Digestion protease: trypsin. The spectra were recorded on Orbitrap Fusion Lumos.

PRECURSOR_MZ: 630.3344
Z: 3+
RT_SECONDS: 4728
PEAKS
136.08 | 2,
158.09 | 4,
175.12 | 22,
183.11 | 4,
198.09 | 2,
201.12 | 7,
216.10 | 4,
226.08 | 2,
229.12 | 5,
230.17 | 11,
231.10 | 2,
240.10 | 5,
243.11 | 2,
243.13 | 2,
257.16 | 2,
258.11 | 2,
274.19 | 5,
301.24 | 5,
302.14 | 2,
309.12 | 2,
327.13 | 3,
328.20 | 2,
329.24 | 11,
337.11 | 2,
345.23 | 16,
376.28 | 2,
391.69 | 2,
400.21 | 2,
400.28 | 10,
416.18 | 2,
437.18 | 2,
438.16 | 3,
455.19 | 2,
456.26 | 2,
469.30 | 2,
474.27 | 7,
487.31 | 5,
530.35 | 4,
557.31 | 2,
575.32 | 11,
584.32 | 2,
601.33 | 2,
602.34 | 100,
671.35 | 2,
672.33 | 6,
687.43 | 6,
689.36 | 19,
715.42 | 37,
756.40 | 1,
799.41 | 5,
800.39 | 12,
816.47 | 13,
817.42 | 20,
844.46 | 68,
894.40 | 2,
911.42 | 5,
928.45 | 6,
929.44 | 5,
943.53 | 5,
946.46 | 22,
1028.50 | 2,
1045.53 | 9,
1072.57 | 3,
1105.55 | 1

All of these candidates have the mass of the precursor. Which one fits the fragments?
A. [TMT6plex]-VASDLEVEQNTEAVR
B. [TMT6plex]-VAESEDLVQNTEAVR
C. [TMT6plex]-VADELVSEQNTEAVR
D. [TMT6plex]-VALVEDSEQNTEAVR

A
Tally of matched b and y ions: 17 for A, 10 for B, 12 for C and 12 for D.

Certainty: 99%
Ions assigned: y(1)-NH3 (158.09), y(1) (175.12), NT-H2O internal (198.09), DL-CO internal (201.12), NT internal (216.10), DL internal (229.12), whole tag (230.17), TE internal (231.10), EQ-H2O internal (240.10), QN internal (243.11), LE internal (243.13), y(2)-NH3 (257.16), EQ internal (258.11), y(2) (274.19), a(1) (301.24), TEA internal (302.14), y(3)-NH3 (328.20), b(1) (329.24), y(3) (345.23), y(7)-H2O++ (400.21), b(2) (400.28), NTEA internal (416.18), y(4)-H2O (456.26), b(3)-H2O (469.30), y(4) (474.27), b(3) (487.31), y(5)-H2O (557.31), y(5) (575.32), b(4)-H2O (584.32), b(4) (602.34), y(6)-H2O (671.35), y(6)-NH3 (672.33), a(5) (687.43), y(6) (689.36), b(5) (715.42), y(7)-H2O (799.41), y(7)-NH3 (800.39), a(6) (816.47), y(7) (817.42), b(6) (844.46), y(8)-H2O (928.45), y(8)-NH3 (929.44), b(7) (943.53), y(8) (946.46), y(9)-NH3 (1028.50), y(9) (1045.53), b(8) (1072.57)